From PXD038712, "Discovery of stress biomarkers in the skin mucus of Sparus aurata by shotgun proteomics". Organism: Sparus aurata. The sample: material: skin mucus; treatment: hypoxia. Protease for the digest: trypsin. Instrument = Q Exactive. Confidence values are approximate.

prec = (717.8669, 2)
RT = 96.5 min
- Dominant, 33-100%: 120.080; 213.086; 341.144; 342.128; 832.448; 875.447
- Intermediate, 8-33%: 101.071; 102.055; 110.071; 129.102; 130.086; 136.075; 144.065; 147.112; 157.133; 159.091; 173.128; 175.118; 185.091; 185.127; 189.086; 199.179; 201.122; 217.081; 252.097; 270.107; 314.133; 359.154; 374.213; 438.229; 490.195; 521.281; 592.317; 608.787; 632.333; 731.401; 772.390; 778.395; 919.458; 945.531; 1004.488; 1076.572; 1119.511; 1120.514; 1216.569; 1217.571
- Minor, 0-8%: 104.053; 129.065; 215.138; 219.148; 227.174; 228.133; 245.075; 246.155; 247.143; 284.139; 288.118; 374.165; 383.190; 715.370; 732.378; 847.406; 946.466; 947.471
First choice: (+42.01)-ASSAMITVPTTASR
Probability: 99%
Modified residues: acetylation on the N-terminus
Formula: C59H103N17O22S
Error: +0.6 ppm
Intensity explained: 23%
Cleavages seen: 7 of 13
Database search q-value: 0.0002
Taxon: Sparus aurata
Stretches of unproven order: A1-S3, P9-S13
Labelled peaks: [(832.448, "y8"), (341.144, "b4-H2O"), (632.333, "y6"), (359.154, "b4"), (175.118, "y1"), (270.107, "b3-H2O"), (945.531, "y9"), (490.195, "b5"), (1076.572, "y10"), (731.401, "y7"), (288.118, "b3"), (104.053, "immonium M")]
Likely co-fragmented peptide: DTPDEPWAFQAR [z=2] - b2 217.081, y2 246.155, b3 314.133, y3 374.213, y4 521.281, y5 592.317, y6 778.395, y7 875.447, y8 1004.488, y9 1119.511, y10 1216.569